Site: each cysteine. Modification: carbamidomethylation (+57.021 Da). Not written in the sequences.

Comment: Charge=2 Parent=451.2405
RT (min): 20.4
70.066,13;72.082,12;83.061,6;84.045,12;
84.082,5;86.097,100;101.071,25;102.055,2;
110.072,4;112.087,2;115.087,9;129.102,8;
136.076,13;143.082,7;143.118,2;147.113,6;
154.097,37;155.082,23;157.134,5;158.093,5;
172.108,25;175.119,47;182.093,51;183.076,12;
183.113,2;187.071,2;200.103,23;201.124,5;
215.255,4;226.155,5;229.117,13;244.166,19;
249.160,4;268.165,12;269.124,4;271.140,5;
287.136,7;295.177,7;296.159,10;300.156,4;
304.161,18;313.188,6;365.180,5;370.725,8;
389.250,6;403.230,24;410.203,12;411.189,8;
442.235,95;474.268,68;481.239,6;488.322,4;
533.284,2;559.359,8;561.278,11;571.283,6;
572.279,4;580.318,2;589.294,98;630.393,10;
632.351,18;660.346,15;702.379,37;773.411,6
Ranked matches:
1. QAIDAVER - near certain, 99%
Calculated mass: 900.4665 Da
Mass error: -0.1 ppm
Matched intensity: 72%
Bond coverage: 7 of 7
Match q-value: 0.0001
Stretches of unproven order: none
Ions assigned:
- imm. V, 72.082
- imm. E-H2O, 84.045
- imm. L/I, 86.097
- a1, 101.071
- imm. E, 102.055
- imm. R-NH3, 112.087
- y1-NH3, 158.093
- a2, 172.108
- y1, 175.119
- b2-H2O, 182.093
- b2-NH3, 183.076
- int. DA, 187.071
- b2, 200.103
- int. ID-CO, 201.124
- int. ID, 229.117
- y2-NH3, 287.136
- b3-H2O, 295.177
- b3-NH3, 296.159
- int. AID, 300.156
- y2, 304.161
- b3, 313.188
- y3, 403.230
- b4-H2O, 410.203
- b4-NH3, 411.189
- p-H2O^2, 442.235
- y4, 474.268
- b5-H2O, 481.239
- y5-H2O, 571.283
- y5, 589.294
- y6, 702.379
- y7, 773.411

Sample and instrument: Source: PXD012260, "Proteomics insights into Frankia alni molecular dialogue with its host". In terms of species, the sample is from Frankia alni ACN14a. Sample conditions: strain: ACN14a. The peptides come from proteins digested with trypsin. The mass spectrometer was Q Exactive.